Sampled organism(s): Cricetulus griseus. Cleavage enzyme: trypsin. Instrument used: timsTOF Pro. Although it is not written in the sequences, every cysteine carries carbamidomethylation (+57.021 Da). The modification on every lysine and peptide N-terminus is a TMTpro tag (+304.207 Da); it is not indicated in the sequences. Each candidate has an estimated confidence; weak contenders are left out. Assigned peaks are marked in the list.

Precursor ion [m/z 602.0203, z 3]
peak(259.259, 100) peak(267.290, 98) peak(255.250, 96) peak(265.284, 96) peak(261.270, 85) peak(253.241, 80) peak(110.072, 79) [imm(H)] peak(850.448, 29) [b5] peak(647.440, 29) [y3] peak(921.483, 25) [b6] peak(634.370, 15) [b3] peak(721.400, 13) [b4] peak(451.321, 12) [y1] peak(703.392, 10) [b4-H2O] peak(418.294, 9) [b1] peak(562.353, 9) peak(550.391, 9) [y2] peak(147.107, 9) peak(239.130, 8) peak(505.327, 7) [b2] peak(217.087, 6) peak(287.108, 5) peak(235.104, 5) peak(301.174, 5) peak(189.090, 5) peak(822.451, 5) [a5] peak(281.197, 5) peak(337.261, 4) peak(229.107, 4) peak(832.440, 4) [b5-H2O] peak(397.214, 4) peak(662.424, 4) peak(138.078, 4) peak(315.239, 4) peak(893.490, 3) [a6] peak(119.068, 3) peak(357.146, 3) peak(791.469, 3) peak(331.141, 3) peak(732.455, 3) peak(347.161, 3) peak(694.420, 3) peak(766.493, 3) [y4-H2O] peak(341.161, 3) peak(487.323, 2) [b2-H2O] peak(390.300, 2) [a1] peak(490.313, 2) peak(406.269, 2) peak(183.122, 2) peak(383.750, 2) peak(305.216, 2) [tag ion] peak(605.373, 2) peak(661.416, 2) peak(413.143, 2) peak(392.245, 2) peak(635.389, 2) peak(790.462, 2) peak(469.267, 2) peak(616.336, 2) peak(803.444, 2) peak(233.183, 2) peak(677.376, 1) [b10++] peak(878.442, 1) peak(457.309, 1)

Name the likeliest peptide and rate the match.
{"ISESEAVHPVK": "99%"}